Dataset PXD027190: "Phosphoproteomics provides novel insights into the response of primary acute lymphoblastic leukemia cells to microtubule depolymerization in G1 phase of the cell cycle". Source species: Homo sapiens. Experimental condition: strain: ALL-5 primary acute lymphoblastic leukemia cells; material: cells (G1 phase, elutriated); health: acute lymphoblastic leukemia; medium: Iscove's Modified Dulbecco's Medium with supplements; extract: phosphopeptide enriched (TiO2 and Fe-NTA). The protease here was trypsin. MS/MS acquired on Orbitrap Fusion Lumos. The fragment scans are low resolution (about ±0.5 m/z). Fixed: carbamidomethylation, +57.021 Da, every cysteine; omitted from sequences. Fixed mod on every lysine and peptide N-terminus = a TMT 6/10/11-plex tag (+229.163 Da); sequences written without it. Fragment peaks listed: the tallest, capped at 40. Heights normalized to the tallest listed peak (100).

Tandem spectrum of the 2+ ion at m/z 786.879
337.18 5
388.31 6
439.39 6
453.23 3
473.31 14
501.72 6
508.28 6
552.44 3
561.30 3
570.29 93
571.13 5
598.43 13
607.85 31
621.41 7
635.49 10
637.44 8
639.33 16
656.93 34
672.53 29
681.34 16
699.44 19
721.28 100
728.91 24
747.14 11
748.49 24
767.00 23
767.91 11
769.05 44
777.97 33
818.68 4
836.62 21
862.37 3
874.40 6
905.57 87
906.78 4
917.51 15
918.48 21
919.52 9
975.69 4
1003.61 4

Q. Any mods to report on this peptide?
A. Yes - phosphorylation on S7.

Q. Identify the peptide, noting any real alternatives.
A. ASPLTHS[+79.9663]PPDEL
Reliability: 99%
Also possible: none in contention

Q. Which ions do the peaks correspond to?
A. 388.31 = b2 | 439.39 = y8-H3PO4^2 | 453.23 = b7-H3PO4^2 | 473.31 = y4 | 552.44 = y5-H2O | 570.29 = y5 | 571.13 = y5 iso1 | 598.43 = b4 | 607.85 = b10-H3PO4^2 | 639.33 = y6-H3PO4 | 656.93 = b10^2 | 672.53 = b11-H3PO4^2 | 681.34 = b5-H2O | 699.44 = b5 | 721.28 = b11^2 | 777.97 = prec-H2O^2 | 836.62 = b6 | 874.40 = y7 | 905.57 = b7-H3PO4 | 1003.61 = b7

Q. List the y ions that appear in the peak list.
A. y4, y5 and y7.